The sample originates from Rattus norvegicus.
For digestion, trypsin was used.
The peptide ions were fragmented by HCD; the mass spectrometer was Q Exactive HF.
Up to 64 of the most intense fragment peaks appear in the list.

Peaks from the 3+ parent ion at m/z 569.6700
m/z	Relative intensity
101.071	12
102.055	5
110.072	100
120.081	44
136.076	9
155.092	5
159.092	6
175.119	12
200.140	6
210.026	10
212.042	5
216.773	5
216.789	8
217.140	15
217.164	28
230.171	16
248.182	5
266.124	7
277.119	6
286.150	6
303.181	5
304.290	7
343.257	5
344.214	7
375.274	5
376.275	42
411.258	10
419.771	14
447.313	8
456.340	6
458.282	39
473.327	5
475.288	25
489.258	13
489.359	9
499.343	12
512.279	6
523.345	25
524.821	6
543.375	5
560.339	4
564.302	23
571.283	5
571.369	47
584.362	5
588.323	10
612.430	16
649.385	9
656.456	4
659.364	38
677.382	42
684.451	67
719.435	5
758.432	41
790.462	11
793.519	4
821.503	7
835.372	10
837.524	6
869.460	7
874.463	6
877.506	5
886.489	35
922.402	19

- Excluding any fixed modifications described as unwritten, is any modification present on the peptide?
  Yes. Modification entry: a TMT 6/10/11-plex tag on the N-terminus.

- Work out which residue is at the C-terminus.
  R, that is, arginine.

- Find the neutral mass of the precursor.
  Subtract 1.00728 from the m/z and multiply the result by 3: 1705.988 Da.

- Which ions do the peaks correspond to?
  175.119 y1 +R, 303.181 y2 +Q, 489.258 y3 +W, 588.323 y4 +V, 659.364 y5 +A, 758.432 y6 +V, 886.489 y7 +Q, 512.279 y8²⁺ +H, 343.257 b1 +(tmt)-L, 458.282 b2 +D, 571.369 b3 +I, 684.451 b4 +L, 821.503 b5 +H, 411.258 b5²⁺, 475.288 b6²⁺ +Q, 524.821 b7²⁺ +V, 560.339 b8²⁺ +A, 286.150 y2-NH3, 869.460 y7-NH3, 543.375 a3, 656.456 a4, 793.519 a5, 266.124 internal HQ, 101.071 imm Q, 110.072 imm H, 159.092 imm W, 230.171 intact tag

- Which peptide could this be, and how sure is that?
  - (tmt)-LDILHQVAVWQR (prob. 0.99)

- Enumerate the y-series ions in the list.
  y1, y2, y3, y4, y5, y6, y7 and y8.